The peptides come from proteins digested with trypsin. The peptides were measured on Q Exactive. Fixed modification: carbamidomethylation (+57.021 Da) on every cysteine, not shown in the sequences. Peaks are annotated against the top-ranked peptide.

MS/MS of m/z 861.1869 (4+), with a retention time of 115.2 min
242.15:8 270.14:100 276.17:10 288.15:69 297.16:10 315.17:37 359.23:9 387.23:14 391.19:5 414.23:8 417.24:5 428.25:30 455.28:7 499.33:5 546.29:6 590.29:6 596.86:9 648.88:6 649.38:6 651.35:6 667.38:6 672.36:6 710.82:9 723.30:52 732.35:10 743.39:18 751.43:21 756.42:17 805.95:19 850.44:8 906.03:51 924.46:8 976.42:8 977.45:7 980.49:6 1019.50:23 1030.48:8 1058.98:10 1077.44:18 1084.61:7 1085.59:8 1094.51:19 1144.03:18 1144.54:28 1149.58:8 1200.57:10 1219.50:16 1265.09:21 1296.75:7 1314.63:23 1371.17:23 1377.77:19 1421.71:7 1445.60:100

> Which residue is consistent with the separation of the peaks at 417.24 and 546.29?
The spacing of 129.05 matches glutamate (E), whose residue mass is 129.04.

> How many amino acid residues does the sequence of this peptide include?
It has 32 residues.

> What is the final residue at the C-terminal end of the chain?
Arginine (R).

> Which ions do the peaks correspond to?
270.14 b3-H2O | 1445.60 y12 | 288.15 b3 | 723.30 y12++ | 315.17 int. VSQ | 428.25 int. LVSQ | 1371.17 y25++ | 1314.63 y24++ | 751.43 b15-H2O++ | 1265.09 y23++ | 1094.51 y20++ | 1144.03 y21++ | 1219.50 y10 | 387.23 b4 | 732.35 y6 | 297.16 int. VSQ-H2O | 1200.57 y22++ | 1058.98 y19++ | 359.23 a4 | 414.23 int. VSQV | 976.42 y8 | 455.28 int. LVEL | 546.29 y4 | 417.24 y3

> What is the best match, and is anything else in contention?
1. SSLVSQVLVELVAGHLGHAVPENEDEGEELER | 99%

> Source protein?
UvrABC system protein A (uvrA, Q1D6S4), residues 543 to 574.